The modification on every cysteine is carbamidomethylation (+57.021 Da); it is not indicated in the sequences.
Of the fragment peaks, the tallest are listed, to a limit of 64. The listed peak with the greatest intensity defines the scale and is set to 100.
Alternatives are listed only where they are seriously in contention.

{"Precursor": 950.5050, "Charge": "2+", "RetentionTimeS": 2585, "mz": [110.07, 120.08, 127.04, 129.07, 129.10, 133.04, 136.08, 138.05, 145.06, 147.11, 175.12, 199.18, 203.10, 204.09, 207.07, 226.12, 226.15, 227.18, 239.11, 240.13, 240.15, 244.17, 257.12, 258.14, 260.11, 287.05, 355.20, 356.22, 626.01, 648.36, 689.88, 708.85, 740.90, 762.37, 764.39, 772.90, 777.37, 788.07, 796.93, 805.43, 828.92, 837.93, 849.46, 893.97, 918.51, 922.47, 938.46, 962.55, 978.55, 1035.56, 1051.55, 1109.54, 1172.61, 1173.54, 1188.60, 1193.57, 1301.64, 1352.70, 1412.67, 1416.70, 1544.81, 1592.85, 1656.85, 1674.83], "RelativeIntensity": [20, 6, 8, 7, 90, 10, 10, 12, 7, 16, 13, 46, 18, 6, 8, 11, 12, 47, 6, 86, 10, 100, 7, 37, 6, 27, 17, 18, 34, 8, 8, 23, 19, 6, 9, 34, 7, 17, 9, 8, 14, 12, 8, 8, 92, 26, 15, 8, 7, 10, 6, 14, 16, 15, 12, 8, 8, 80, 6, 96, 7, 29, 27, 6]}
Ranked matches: {"IIEKPMHIGFLTM(+15.99)EPK": 0.75, "IIEKPM(+15.99)HIGFLTMEPK": 0.25}
Precursor neutral mass: 1898.995 Da
Annotated peaks (top candidate):
110.07 → immonium H
120.08 → immonium F
129.10 → y1-H2O
147.11 → y1
199.18 → a2
226.15 → y2-H2O
227.18 → b2
244.17 → y2
355.20 → y3-H2O
356.22 → b3
708.85 → y12++
740.90 → y13-CH4SO++
772.90 → y13++
828.92 → b14++
849.46 → b7
893.97 → y15++
918.51 → parent-CH4SO++
938.46 → y8
962.55 → b8
1051.55 → y9
1188.60 → y10
1301.64 → y11-H2O
1352.70 → y12-CH4SO
1416.70 → y12
1544.81 → y13
1592.85 → b14-CH4SO
1656.85 → b14

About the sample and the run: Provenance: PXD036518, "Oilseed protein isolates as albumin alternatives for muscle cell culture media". The study tests bulk oilseed protein isolates from rapeseed, cottonseed and soybean as cheap replacements for recombinant albumin in serum-free media for bovine muscle stem cells. The isolates were characterized by shotgun proteomics to relate their protein composition to their function in culture. Recorded for this sample: organism: Brassica napus; material: rapeseed protein isolate; extract: alkaline extraction, acid precipitation, soluble at pH 7.2, ultrafiltration 3 kDa. The enzyme used for digestion was trypsin. Mass spectrometer Orbitrap Exploris 480, fragmentation HCD.